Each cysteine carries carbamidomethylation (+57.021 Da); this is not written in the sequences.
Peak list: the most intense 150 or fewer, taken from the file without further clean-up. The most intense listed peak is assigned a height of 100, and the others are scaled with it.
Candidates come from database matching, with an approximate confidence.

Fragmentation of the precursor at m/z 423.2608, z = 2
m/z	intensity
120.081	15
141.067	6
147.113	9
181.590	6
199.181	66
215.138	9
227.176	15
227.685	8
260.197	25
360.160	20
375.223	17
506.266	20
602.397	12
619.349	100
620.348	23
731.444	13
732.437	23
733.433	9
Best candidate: LILMDLK
Est. probability: 0.99
Modified residues: none
Monoisotopic mass: 844.5092 Da
Precursor mass error: -2.6 ppm
Backbone bonds with an ion: 6 of 6
Neutral mass: 844.507 Da
Order not fixed by the main ion series: none
Marked peaks:
y5 619.349
a2 199.181
y2 260.197
y6 732.437
y5 M+1 620.348
y4 506.266
internal-LMD 360.160
y3 375.223
b2 227.176
y1 147.113

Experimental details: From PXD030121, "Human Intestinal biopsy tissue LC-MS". Organism of origin: Homo sapiens. Sample conditions: material: colon biopsy tissue; clinical group: severe ulcerative colitis; treatment: none (no infliximab history). Cleavage enzyme: trypsin. Fragment spectra were generated by HCD and measured on Orbitrap Exploris 480.